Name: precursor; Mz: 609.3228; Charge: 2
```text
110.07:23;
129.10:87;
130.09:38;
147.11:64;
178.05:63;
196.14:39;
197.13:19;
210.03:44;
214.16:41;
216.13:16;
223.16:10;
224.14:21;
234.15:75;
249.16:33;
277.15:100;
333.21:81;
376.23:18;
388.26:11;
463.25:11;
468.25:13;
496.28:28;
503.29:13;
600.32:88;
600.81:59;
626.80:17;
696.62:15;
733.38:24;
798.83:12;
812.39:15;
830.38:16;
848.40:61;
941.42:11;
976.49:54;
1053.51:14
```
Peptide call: QIKDTEDQIK
Confidence: very strong, 98%
Alternative assignments: none
Calculated mass: 1216.6299 Da
Precursor error: +0.9 ppm
Explained intensity: 51%
Cleavages seen: 6 of 9
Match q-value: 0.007
Residues whose order the peaks leave open: Q1-I2, T5-E6, Q8-I9
Annotation:
- 147.11: y1
- 388.26: y3
- 503.29: y4
- 733.38: y6
- 848.40: y7
- 976.49: y8
- 830.38: b7
- 129.10: y1-H2O
- 130.09: y1-NH3
- 224.14: b2-H2O
- 468.25: b4-NH3
- 812.39: b7-H2O
- 941.42: b8-NH3
- 1053.51: b9-H2O
- 214.16: a2
- 600.32: p-H2O 2+
- 600.81: p-NH3 2+

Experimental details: Peptides were produced with trypsin as the protease. The measurements used Q Exactive as the mass spectrometer and HCD for fragmentation.